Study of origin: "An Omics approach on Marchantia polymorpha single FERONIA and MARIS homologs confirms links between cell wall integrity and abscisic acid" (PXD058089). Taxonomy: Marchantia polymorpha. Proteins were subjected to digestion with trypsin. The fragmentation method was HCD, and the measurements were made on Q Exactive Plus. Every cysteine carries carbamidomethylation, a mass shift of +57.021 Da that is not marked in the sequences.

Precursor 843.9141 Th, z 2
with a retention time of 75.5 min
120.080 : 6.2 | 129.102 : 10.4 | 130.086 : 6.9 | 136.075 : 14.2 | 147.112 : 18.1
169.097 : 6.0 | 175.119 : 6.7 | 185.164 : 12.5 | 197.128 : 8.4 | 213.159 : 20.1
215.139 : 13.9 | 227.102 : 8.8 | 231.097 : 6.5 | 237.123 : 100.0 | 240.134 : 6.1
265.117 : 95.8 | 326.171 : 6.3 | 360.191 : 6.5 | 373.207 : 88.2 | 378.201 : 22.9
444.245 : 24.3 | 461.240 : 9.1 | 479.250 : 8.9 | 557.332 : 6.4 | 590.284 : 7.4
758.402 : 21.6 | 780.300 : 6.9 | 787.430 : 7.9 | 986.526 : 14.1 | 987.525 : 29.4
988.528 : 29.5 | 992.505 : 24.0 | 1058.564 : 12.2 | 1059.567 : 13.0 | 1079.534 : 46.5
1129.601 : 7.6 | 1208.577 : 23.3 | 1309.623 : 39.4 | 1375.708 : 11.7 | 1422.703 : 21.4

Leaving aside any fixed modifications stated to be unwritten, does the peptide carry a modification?
Negative.

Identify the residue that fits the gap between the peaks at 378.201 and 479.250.
Measured gap 101.049 versus residue mass 101.048: a match to threonine (T).

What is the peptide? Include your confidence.
TYLTESFSGGSLAPEK, 99%

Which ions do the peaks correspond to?
| m/z | ion |
|---|---|
| 237.123 | a2 |
| 265.117 | b2 |
| 373.207 | y3 |
| 1079.534 | y11 |
| 1309.623 | y13 |
| 444.245 | y4 |
| 992.505 | y10 |
| 1208.577 | y12 |
| 378.201 | b3 |
| 758.402 | y8 |
| 1422.703 | y14 |
| 147.112 | y1 |
| 136.075 | imm. Y |
| 215.139 | int LT |
| 129.102 | y1-H2O |
| 461.240 | b4-H2O |
| 479.250 | b4 |
| 227.102 | int PE |
| 197.128 | int LT-H2O |
| 590.284 | b5-H2O |
| 130.086 | y1-NH3 |
| 360.191 | b3-H2O |
| 231.097 | int TE |
| 557.332 | y5 |
| 120.080 | imm. F |
| 169.097 | int AP |